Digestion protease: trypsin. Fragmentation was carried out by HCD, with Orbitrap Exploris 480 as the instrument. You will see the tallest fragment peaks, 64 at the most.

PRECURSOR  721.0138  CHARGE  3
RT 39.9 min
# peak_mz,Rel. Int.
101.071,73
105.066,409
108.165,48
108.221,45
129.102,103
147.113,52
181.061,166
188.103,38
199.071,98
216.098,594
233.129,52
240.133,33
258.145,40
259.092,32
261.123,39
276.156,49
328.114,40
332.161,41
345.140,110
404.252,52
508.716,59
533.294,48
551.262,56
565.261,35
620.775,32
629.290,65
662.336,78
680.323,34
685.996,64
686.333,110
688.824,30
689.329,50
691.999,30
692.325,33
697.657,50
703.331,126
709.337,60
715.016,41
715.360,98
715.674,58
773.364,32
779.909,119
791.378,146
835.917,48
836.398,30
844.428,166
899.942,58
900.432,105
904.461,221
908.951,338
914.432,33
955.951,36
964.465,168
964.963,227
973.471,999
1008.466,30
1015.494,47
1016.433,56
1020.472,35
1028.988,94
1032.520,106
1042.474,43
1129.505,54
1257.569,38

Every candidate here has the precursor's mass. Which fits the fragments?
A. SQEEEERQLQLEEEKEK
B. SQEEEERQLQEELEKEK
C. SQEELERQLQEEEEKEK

A, which is SQEEEERQLQLEEEKEK.

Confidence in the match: 99%
Fragment assignments: 101.07: immonium Q | 129.10: y1-H2O | 147.11: y1 | 188.10: a2 | 199.07: b2-NH3 | 216.10: b2 | 258.15: y2-H2O | 259.09: int EE | 276.16: y2 | 328.11: b3-NH3 | 345.14: b3 | 404.25: y3 | 508.72: b8^2 | 533.29: y4 | 565.26: b9^2 | 620.78: b10-NH3^2 | 629.29: b10^2 | 662.34: y5 | 692.00: y16^3 | 715.02: parent-H2O^3 | 773.36: y6-H2O | 779.91: y12^2 | 791.38: y6 | 835.92: y13-NH3^2 | 844.43: y13^2 | 899.94: y14-H2O^2 | 900.43: y14-NH3^2 | 904.46: y7 | 908.95: y14^2 | 964.47: y15-H2O^2 | 964.96: y15-NH3^2 | 973.47: y15^2 | 1015.49: y8-NH3 | 1016.43: b8 | 1028.99: y16-NH3^2 | 1032.52: y8 | 1129.51: b9 | 1257.57: b10